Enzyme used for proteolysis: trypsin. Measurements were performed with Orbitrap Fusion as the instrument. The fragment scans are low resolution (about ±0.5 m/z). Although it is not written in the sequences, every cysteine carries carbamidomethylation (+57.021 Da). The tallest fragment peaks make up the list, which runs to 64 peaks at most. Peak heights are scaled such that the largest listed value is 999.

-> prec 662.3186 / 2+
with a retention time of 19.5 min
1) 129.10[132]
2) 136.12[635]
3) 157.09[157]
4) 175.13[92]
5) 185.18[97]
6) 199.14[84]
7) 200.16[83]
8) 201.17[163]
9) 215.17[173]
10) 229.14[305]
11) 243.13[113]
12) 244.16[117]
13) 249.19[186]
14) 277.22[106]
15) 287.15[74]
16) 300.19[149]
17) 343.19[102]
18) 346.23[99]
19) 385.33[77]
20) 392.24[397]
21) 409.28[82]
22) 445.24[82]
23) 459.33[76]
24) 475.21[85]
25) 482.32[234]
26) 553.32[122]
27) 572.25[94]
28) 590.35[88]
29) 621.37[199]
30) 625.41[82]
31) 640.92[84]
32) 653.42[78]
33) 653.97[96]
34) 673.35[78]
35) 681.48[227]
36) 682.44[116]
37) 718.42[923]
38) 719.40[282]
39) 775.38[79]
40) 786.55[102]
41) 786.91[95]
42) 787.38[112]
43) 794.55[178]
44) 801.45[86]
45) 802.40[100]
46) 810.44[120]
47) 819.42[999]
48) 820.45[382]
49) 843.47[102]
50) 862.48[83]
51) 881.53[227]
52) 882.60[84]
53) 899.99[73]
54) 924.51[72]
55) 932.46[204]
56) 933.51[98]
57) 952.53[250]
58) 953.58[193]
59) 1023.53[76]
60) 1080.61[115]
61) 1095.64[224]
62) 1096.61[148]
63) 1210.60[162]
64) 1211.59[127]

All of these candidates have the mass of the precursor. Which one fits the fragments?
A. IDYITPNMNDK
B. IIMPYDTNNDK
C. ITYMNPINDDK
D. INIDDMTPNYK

Choice A, IDYITPNMNDK.

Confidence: 99%
Matched peaks:
* 621.37 = y5
* 718.42 = y6
* 819.42 = y7
* 932.46 = y8
* 1095.64 = y9
* 1210.60 = y10
* 229.14 = b2
* 392.24 = b3
* 129.10 = y1-H2O
* 244.16 = y2-H2O
* 801.45 = y7-H2O
* 802.40 = y7-NH3
* 201.17 = a2
* 653.42 = precursor-H2O++
* 136.12 = imm. Y
* 719.40 = y6 13C
* 820.45 = y7 13C
* 933.51 = y8 13C
* 1096.61 = y9 13C
* 1211.59 = y10 13C